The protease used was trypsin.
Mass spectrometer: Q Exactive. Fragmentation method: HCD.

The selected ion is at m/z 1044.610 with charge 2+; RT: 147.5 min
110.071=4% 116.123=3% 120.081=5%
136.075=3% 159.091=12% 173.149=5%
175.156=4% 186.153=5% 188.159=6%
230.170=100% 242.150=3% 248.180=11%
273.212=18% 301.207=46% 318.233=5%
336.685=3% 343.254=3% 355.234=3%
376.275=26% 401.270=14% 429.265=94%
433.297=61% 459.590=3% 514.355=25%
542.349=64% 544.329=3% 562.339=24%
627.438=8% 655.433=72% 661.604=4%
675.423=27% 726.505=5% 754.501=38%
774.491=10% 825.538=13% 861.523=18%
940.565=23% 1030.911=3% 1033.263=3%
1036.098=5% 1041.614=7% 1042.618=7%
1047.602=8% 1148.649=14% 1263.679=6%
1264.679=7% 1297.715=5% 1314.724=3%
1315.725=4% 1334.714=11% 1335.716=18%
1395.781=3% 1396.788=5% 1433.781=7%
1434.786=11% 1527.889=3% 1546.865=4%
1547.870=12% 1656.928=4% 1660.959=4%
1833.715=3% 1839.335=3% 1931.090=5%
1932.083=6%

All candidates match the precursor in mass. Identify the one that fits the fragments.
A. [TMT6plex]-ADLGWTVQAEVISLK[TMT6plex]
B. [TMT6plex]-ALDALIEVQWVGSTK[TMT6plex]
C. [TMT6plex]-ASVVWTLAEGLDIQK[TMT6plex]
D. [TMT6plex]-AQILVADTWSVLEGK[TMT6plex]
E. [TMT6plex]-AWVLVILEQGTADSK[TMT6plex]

D. The matched b and y ions number 2 for A, 2 for B, 2 for C, 21 for D and 2 for E.

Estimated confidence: 0.99
Assigned peaks: 230.170: whole tag; 429.265: b2; 655.433: b4; 542.349: b3; 433.297: y2; 301.207: b1; 754.501: b5; 675.423: y4; 376.275: y1; 514.355: a3; 562.339: y3; 940.565: b7; 861.523: y6; 273.212: a1; 1335.716: y10 iso1; 401.270: a2; 1148.649: y8; 825.538: b6; 159.091: imm. W; 1434.786: y11 iso1; 1334.714: y10; 774.491: y5; 627.438: a4; 1047.602: y7; 1264.679: y9 iso1; 1042.618: b8 iso1; 1433.781: y11; 1041.614: b8; 1263.679: y9; 1036.098: prec-NH3(2+); 726.505: a5; 1396.788: b11-H2O iso1; 1315.725: b10 iso1; 1546.865: y12; 1395.781: b11-H2O; 544.329: y3-H2O; 242.150: int QI; 1314.724: b10; 355.234: int QIL